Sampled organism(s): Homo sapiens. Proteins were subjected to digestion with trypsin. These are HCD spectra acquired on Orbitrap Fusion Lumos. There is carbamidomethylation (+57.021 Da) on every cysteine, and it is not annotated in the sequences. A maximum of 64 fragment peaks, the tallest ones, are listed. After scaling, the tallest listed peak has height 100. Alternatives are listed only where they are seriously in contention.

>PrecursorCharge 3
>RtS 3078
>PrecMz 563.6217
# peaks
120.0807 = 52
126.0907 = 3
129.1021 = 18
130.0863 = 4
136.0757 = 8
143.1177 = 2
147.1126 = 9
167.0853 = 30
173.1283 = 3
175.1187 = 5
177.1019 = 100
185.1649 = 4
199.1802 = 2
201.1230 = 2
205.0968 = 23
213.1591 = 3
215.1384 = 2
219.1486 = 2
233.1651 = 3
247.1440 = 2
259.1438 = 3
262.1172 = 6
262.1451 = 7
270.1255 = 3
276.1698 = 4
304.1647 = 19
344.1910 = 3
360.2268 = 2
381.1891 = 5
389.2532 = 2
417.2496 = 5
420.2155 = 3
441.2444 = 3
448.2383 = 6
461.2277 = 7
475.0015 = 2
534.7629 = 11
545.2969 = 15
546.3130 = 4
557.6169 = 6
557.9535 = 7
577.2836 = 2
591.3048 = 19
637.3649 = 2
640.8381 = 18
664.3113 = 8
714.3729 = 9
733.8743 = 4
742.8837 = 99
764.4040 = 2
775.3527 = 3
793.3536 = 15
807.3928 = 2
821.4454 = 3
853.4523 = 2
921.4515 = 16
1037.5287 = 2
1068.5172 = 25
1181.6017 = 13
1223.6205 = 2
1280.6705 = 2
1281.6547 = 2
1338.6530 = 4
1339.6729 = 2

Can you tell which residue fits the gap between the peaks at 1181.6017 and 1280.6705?
Peak-to-peak difference 99.0688; matches valine (V), residue mass 99.0684.

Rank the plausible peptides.
1) GFGFVLFKESESVDK [confident, 99%]

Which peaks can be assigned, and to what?
y1 147.11
y4 448.24
y5 577.28
y6 664.31
y7 793.35
y8 921.45
y8 2+ 461.23
y9 1068.52
y9 2+ 534.76
y10 1181.60
y10 2+ 591.30
y11 1280.67
y11 2+ 640.84
y13 2+ 742.88
b2 205.10
b3 262.12
y1-H2O 129.10
y1-NH3 130.09
y7-H2O 775.35
y13-H2O 2+ 733.87
a2 177.10
p-H2O 3+ 557.62
int VL-CO 185.16
int VL 213.16
int FV-CO 219.15
int FV 247.14
int FK 276.17
int GFV 304.16
int FVL 360.23
int LFK 389.25
int GFVL 417.25
imm. F 120.08
p-H2O 3+ isotope 557.95

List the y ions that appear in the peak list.
y1, y4, y5, y6, y7, y8, y9, y10, y11 and y13.